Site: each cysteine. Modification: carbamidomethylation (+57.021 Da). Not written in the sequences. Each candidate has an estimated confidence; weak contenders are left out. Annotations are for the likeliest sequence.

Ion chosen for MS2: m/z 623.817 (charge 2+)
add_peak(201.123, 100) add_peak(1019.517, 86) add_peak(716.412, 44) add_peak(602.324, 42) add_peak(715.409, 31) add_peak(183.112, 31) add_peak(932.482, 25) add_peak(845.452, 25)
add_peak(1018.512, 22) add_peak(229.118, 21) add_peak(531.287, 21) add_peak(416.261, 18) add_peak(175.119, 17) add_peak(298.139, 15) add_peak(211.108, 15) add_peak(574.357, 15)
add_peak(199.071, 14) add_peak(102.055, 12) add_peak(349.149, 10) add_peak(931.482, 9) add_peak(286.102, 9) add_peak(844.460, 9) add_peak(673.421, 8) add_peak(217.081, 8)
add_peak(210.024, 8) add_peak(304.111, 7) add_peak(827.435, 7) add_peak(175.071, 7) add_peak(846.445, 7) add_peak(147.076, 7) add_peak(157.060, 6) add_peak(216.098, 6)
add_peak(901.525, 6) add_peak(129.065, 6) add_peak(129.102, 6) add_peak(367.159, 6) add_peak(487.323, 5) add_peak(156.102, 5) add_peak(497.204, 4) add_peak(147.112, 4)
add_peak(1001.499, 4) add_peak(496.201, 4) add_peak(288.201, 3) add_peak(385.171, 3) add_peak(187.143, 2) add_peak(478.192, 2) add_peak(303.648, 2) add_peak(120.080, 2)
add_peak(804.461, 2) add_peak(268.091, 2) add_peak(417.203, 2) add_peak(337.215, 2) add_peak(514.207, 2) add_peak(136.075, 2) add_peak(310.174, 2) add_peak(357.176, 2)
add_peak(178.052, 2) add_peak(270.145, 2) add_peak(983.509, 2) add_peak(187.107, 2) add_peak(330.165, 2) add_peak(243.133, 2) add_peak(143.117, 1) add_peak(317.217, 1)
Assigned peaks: 175.119 (y1 +R) | 288.201 (y2 +L) | 416.261 (y3 +Q) | 531.287 (y4 +D) | 602.324 (y5 +A) | 715.409 (y6 +L) | 931.482 (y8 +SE) | 1018.512 (y9 +S) | 229.118 (b2 +EV) | 211.108 (b2-H2O) | 298.139 (b3-H2O) | 385.171 (b4-H2O) | 102.055 (a1) | 201.123 (a2) | 147.076 (SS-CO internal) | 157.060 (SS-H2O internal) | 175.071 (SS internal) | 187.107 (VS internal) | 199.071 (SE-H2O internal) | 217.081 (SE internal) | 243.133 (EL internal) | 286.102 (SSE-H2O internal) | 304.111 (SSE internal) | 330.165 (SEL internal) | 357.176 (DQL internal)
Call: EVSSELADQLR (99%)
Modified residues: none
Chemical formula: C51H87N15O21
Backbone bonds with an ion: 8 of 10
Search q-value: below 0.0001
Protein match: DUF3710 domain-containing protein (RAM_13250, A0A9R0NV49)
Stretches of unproven order: E1-V2, S4-E5

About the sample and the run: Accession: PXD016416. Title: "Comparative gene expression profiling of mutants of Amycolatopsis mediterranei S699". The biological material was derived from Amycolatopsis mediterranei S699. The sample: material: cells. The peptides come from proteins digested with trypsin. The mass spectrometer used for acquisition was Q Exactive.